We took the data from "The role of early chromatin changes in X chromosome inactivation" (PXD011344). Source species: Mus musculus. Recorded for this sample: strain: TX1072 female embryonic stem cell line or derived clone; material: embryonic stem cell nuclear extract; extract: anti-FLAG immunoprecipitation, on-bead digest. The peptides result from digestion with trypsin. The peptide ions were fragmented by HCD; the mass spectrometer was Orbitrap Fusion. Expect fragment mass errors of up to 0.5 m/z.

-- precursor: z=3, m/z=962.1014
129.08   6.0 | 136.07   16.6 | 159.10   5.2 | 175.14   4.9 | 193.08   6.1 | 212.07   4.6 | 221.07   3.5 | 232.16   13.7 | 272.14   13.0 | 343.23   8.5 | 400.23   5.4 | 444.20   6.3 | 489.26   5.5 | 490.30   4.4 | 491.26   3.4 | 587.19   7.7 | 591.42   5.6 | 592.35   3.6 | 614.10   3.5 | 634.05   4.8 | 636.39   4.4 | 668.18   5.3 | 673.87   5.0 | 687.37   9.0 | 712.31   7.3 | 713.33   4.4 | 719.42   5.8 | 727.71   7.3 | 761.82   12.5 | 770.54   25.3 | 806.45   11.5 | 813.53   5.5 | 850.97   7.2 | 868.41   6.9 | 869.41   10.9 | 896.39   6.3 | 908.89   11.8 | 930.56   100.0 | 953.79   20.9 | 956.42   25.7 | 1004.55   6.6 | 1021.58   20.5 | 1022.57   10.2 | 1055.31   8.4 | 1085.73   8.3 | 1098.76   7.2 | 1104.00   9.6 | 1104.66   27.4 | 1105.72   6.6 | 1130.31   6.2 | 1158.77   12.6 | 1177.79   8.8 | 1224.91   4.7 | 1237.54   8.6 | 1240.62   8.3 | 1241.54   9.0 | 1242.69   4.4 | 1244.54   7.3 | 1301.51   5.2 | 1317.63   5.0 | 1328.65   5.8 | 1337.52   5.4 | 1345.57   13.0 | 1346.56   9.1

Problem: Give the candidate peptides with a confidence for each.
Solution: {"GYDGYRPSFSNTPNSGYSQSQFTAPR": "very high, 99%"}

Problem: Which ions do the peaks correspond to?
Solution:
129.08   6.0 ? | 136.07   16.6 immonium Y | 159.10   5.2 ? | 175.14   4.9 y1 | 193.08   6.1 a2 | 212.07   4.6 ? | 221.07   3.5 b2 | 232.16   13.7 ? | 272.14   13.0 y2 | 343.23   8.5 y3 | 400.23   5.4 ? | 444.20   6.3 y4 | 489.26   5.5 ? | 490.30   4.4 ? | 491.26   3.4 ? | 587.19   7.7 ? | 591.42   5.6 y5 | 592.35   3.6 ? | 614.10   3.5 ? | 634.05   4.8 ? | 636.39   4.4 ? | 668.18   5.3 ? | 673.87   5.0 ? | 687.37   9.0 ? | 712.31   7.3 b6 | 713.33   4.4 b6 isotope | 719.42   5.8 y6 | 727.71   7.3 ? | 761.82   12.5 y14-NH3++ or y14-H2O++ | 770.54   25.3 y14++ | 806.45   11.5 y7 | 813.53   5.5 b15-H2O++ | 850.97   7.2 b16++ | 868.41   6.9 a8 | 869.41   10.9 ? | 896.39   6.3 b8 | 908.89   11.8 ? | 930.56   100.0 ? | 953.79   20.9 ? | 956.42   25.7 precursor-H2O+++ | 1004.55   6.6 y9-NH3 | 1021.58   20.5 y9 | 1022.57   10.2 y9 isotope | 1055.31   8.4 ? | 1085.73   8.3 ? | 1098.76   7.2 ? | 1104.00   9.6 ? | 1104.66   27.4 ? | 1105.72   6.6 ? | 1130.31   6.2 ? | 1158.77   12.6 ? | 1177.79   8.8 ? | 1224.91   4.7 ? | 1237.54   8.6 y22-H2O++ | 1240.62   8.3 ? | 1241.54   9.0 y11 | 1242.69   4.4 y11 isotope | 1244.54   7.3 b11 | 1301.51   5.2 ? | 1317.63   5.0 a12 | 1328.65   5.8 y12 | 1337.52   5.4 ? | 1345.57   13.0 b12 | 1346.56   9.1 b12 isotope